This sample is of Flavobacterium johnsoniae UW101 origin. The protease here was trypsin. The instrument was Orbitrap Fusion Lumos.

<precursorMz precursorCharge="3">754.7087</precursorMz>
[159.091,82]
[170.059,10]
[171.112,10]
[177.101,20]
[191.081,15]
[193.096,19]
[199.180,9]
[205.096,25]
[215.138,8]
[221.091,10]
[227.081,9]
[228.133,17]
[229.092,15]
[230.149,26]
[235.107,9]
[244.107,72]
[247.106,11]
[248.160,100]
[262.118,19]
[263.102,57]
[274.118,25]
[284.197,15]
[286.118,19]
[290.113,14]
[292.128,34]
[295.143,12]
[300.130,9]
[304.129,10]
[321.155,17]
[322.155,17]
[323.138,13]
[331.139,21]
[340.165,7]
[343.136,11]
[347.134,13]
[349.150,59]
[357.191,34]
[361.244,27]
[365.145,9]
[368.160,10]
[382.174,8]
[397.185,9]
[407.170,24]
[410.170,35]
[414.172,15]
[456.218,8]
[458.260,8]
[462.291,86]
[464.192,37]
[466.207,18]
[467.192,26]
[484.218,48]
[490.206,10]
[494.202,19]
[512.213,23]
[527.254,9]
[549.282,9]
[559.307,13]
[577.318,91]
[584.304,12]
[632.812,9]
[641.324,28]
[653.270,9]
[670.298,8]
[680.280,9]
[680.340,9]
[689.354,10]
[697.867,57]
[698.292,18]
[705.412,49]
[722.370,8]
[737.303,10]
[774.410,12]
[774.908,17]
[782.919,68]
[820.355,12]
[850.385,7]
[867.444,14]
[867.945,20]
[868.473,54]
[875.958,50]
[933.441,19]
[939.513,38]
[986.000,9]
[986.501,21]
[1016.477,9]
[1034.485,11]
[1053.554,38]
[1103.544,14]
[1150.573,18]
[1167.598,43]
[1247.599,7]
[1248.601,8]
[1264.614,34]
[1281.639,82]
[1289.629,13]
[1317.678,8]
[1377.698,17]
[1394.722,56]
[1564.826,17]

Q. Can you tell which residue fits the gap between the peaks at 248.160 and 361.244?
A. It works out to 113.084, which fits leucine or isoleucine (L/I) (residue mass 113.084).

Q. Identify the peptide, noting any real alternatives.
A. SGFGYWGILNNNAYKN(deam)TITK, probability 0.99

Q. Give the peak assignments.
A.
imm W	159.091
internal GI	171.112
internal GF-CO	177.101
internal GY-CO	193.096
internal GF	205.096
internal TI	215.138
internal GY	221.091
internal LN	228.133
internal NN	229.092
y2-H2O	230.149
internal AY	235.107
internal WG	244.107
y2	248.160
internal GFG	262.118
b3-H2O	274.118
internal GIL	284.197
b3	292.128
internal NNA	300.130
a4	321.155
b4-H2O	331.139
internal NNN	343.136
b4	349.150
internal WGI	357.191
y3	361.244
internal FGY	368.160
internal GYW	407.170
internal NNNA	414.172
internal LNNN	456.218
internal KN(deam)TI	458.260
y4	462.291
internal GYWG	464.192
a5	484.218
b5-H2O	494.202
b5	512.213
y5-H2O	559.307
y5	577.318
y10(2+)	584.304
y11-NH3(2+)	632.812
y11(2+)	641.324
a6	670.298
b6-H2O	680.280
y12-NH3(2+)	689.354
y12(2+)	697.867
b6	698.292
y6	705.412
b7-H2O	737.303
y14-NH3(2+)	774.410
y14-NH3(2+) 13C	774.908
y14(2+)	782.919
b8-H2O	850.385
y15-NH3(2+)	867.444
y15-NH3(2+) 13C	867.945
y7	868.473
y15(2+)	875.958
y8	939.513
y17(2+)	986.000
y9	1053.554
y10-NH3	1150.573
y10	1167.598
y11-NH3	1264.614
y11	1281.639
y12-NH3	1377.698
y12	1394.722
y14	1564.826